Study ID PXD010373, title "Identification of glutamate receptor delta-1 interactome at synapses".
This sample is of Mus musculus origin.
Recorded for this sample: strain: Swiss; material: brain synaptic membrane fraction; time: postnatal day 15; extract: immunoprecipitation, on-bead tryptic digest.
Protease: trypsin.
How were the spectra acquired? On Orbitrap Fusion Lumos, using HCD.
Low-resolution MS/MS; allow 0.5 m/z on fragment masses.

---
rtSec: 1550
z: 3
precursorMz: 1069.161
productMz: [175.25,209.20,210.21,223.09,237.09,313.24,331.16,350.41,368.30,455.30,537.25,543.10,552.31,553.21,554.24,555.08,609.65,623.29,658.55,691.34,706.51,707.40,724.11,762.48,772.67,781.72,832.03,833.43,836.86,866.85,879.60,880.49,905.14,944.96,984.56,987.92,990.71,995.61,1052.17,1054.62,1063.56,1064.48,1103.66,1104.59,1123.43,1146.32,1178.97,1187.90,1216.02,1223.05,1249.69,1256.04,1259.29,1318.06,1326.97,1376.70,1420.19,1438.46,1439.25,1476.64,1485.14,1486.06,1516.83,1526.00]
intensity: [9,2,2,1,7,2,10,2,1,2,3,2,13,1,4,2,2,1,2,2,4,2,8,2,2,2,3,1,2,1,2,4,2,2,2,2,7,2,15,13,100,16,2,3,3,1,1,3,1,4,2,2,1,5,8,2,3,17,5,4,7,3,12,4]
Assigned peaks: y1 = 175.25, y2 = 331.16, y10 = 1103.66, y10^2+ = 552.31, y13^2+ = 724.11, y25^2+ = 1326.97, y28^2+ = 1485.14, y28^3+ = 990.71, b2 = 237.09, b4 = 455.30, b5 = 554.24, b6 = 691.34, b17^2+ = 880.49, b18^2+ = 944.96, b20^2+ = 1052.17, b28^2+ = 1438.46, a2 = 209.20, parent-H2O^3+ = 1063.56, b5 isotope = 555.08
Peptide call: HVMSVHASGDASHTARDEVDAAESTPTDRR
How sure: 99%
Modifications: none
Cleavages seen: 9 of 29
Organism: Mus musculus
Residues whose order the peaks leave open: H1-V2, M3-S4, A7-D17, V19-D20, A21-D28